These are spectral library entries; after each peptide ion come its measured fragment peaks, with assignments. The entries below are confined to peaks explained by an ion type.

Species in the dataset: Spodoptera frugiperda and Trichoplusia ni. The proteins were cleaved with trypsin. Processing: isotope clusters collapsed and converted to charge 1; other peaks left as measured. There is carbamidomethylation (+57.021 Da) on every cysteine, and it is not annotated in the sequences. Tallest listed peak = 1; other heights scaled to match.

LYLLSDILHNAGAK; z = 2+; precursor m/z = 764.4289
mz = 110.072; y = 0.26; id = immonium H
mz = 129.102; y = 0.33; id = y1-H2O
mz = 130.086; y = 0.23; id = y1-NH3
mz = 136.076; y = 0.82; id = immonium Y
mz = 147.113; y = 0.41; id = y1
mz = 201.123; y = 0.53; id = y2-NH3
mz = 249.160; y = 0.58; id = a2
mz = 277.155; y = 1.00; id = b2
mz = 390.240; y = 0.27; id = b3
mz = 460.255; y = 0.14; id = y5
mz = 597.308; y = 0.21; id = y6
mz = 710.398; y = 0.18; id = y7
mz = 921.473; y = 0.14; id = y9-NH3
mz = 938.516; y = 0.11; id = y9
mz = 1025.541; y = 0.50; id = y10
mz = 1138.615; y = 0.18; id = y11
mz = 1251.701; y = 0.19; id = y12
Posterior probability: 0.99

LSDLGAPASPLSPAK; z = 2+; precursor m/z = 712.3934
mz = 129.103; y = 0.13; id = y1-H2O
mz = 130.087; y = 0.06; id = y1-NH3
mz = 141.102; y = 0.06; id = AP-CO internal
mz = 143.118; y = 0.36; id = LG-CO internal
mz = 147.113; y = 0.15; id = y1
mz = 169.097; y = 0.09; id = AP internal
mz = 171.113; y = 0.13; id = LG internal
mz = 173.129; y = 0.10; id = a2
mz = 183.113; y = 0.08; id = b2-H2O
mz = 201.124; y = 0.24; id = b2
mz = 229.118; y = 0.07; id = DL internal
mz = 242.150; y = 0.16; id = LGA internal
mz = 256.129; y = 0.13; id = PAS internal
mz = 286.141; y = 0.15; id = DLG internal
mz = 298.140; y = 0.35; id = b3-H2O
mz = 298.176; y = 0.11; id = y3-NH3
mz = 315.202; y = 0.36; id = y3
mz = 316.150; y = 0.45; id = b3
mz = 357.177; y = 0.08; id = DLGA internal
mz = 373.172; y = 0.09; id = SDLG internal
mz = 402.236; y = 0.25; id = y4
mz = 466.270; y = 0.07; id = PASPL internal
mz = 553.300; y = 0.14; id = PASPLS internal
mz = 612.373; y = 0.36; id = y6
mz = 699.406; y = 0.14; id = y7
mz = 770.440; y = 0.06; id = y8
mz = 849.482; y = 0.06; id = y9-H2O
mz = 867.494; y = 1.00; id = y9
mz = 938.532; y = 0.11; id = y10
mz = 995.554; y = 0.31; id = y11
Posterior probability: 0.99

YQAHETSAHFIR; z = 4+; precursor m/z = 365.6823
mz = 110.072; y = 0.84; id = immonium H
mz = 120.081; y = 0.08; id = immonium F
mz = 136.076; y = 1.00; id = immonium Y
mz = 175.119; y = 0.18; id = y1
mz = 181.109; y = 0.03; id = AH-CO internal
mz = 209.103; y = 0.09; id = AH internal
mz = 267.109; y = 0.06; id = HE internal
mz = 285.134; y = 0.04; id = HF internal
mz = 288.203; y = 0.13; id = y2
mz = 435.271; y = 0.43; id = y3
mz = 572.330; y = 0.40; id = y4
mz = 643.368; y = 0.08; id = y5
mz = 730.399; y = 0.07; id = y6
mz = 831.448; y = 0.10; id = y7
mz = 942.477; y = 0.08; id = y8-H2O
mz = 960.486; y = 0.06; id = y8
mz = 1097.549; y = 0.20; id = y9
mz = 1168.589; y = 0.03; id = y10
mz = 1279.622; y = 0.11; id = y11-NH3
Posterior probability: 0.99